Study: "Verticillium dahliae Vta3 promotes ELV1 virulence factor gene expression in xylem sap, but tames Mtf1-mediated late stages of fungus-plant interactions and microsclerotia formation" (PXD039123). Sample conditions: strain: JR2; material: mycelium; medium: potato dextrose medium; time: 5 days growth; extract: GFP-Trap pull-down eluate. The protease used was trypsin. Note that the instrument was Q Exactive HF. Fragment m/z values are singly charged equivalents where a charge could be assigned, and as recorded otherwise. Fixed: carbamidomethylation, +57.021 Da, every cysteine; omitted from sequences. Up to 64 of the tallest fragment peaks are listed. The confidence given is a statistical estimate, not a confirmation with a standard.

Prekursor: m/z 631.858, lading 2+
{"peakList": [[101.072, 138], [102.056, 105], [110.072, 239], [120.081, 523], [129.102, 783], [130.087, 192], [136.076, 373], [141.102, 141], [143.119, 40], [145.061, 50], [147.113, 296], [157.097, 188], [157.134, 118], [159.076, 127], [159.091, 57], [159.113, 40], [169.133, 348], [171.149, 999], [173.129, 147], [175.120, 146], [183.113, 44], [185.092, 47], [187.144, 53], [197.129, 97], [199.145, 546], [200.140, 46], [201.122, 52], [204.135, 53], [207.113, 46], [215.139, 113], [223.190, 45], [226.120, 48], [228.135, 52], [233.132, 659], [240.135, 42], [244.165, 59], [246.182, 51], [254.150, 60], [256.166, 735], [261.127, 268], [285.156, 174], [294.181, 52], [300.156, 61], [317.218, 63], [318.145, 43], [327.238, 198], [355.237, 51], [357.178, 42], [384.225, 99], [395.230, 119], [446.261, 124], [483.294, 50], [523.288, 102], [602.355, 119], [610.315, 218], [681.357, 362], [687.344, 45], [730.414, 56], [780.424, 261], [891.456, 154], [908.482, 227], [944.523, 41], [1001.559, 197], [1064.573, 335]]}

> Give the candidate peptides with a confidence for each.
1. VVGVQVASGATFK (firm)

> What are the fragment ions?
imm. Q: 101.07
imm. F: 120.08
y1-H2O: 129.10
y1-NH3: 130.09
internal SG: 145.06
y1: 147.11
internal VG: 157.10
internal AS: 159.08
a2: 171.15
b2: 199.15
internal VQ-CO: 200.14
internal VQ: 228.14
b3: 256.17
internal GVQ: 285.16
y2: 294.18
a4: 327.24
b4: 355.24
internal VGVQ: 384.23
y3: 395.23
b5: 483.29
y5: 523.29
y6: 610.32
y7: 681.36
y8: 780.42
y9-NH3: 891.46
y9: 908.48
y11: 1064.57